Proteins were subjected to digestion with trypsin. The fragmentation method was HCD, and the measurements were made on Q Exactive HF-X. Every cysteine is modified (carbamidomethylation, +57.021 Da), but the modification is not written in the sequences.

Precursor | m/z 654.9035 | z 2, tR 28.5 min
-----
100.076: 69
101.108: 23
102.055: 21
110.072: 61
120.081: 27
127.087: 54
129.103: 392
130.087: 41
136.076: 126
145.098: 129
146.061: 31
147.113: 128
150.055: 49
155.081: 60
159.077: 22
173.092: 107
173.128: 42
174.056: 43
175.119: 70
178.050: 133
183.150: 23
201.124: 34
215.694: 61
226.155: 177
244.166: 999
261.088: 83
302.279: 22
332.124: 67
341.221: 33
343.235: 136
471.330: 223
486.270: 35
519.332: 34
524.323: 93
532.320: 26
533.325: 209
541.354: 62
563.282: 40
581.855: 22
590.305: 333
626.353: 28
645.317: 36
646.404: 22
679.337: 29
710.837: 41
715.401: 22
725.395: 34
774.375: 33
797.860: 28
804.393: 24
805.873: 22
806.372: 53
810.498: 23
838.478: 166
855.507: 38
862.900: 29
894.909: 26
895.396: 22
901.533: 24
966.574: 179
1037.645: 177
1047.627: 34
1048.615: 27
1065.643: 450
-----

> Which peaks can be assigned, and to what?
mz,ion
244.166,y2
1065.643,b10
129.103,y1-H2O
471.330,y4
533.325,b10 2+
966.574,b9
1037.645,a10
226.155,y2-H2O
838.478,b8
343.235,y3
147.113,y1
524.323,b10-H2O 2+
173.128,a2
130.087,y1-NH3
486.270,b4
725.395,b7
1047.627,b10-H2O
201.124,b2
1048.615,b10-NH3
101.108,K immonium
581.855,b11 2+
102.055,E immonium

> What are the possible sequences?
  TVERPAAIKVPK (0.99)

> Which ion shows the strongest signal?
It is y2 at m/z 244.166: the last 2 residues (PK), charge 1+.